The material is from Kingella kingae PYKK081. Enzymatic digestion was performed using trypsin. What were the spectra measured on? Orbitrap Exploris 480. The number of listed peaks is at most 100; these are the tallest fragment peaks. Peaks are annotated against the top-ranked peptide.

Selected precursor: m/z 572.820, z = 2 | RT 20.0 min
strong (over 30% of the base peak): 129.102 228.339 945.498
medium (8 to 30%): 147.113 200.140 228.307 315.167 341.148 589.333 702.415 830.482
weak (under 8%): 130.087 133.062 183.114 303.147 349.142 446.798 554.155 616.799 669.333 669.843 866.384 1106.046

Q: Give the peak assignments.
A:
mz,ion
129.102,y1-H2O
945.498,y9
147.113,y1
200.140,b2
589.333,y6
702.415,y7
315.167,b3
830.482,y8
130.087,y1-NH3
183.114,b2-NH3

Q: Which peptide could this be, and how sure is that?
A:
- AKDQITGNAVK, 99%

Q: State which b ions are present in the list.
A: b2 and b3.